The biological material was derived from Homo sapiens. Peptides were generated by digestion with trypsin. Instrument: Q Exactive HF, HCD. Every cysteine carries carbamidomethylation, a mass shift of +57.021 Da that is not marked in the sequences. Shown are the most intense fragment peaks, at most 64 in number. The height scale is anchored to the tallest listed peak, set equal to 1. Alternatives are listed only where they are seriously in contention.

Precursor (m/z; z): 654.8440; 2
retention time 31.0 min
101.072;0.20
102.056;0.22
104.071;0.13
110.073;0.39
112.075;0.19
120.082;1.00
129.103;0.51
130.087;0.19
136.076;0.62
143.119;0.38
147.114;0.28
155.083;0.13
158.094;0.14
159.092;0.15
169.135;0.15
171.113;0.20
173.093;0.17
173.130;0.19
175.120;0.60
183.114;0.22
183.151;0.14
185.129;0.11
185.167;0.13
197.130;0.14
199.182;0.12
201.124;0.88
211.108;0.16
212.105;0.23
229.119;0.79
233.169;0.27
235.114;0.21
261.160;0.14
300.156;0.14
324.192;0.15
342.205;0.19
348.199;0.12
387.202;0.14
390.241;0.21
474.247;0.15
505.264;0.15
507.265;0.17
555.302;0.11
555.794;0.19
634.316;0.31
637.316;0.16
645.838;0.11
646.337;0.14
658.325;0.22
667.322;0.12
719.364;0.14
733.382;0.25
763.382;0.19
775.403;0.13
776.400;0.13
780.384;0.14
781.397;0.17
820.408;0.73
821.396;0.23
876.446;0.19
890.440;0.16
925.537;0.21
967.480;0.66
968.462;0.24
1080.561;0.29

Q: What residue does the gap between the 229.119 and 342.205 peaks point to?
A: Here the gap is 113.086, a match for leucine or isoleucine (L/I) with its residue mass of 113.084.

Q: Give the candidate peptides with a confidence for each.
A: EVIFSVEDGSVK
Chance of being right: 99%
Next best: none in contention

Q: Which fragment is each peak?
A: 102.06 -> a1, 120.08 -> immonium F, 129.10 -> y1-H2O, 130.09 -> y1-NH3, 147.11 -> y1, 201.12 -> a2, 211.11 -> b2-H2O, 229.12 -> b2, 261.16 -> int. IF, 324.19 -> b3-H2O, 342.21 -> b3, 390.24 -> y4, 505.26 -> y5, 634.32 -> y6, 645.84 -> p-H2O^2+, 646.34 -> p-NH3^2+, 733.38 -> y7, 820.41 -> y8, 967.48 -> y9, 1080.56 -> y10

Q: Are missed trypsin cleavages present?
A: Zero.

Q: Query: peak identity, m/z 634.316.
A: The ion y6 accounts for m/z 634.316: the last 6 residues (EDGSVK), charge 1+.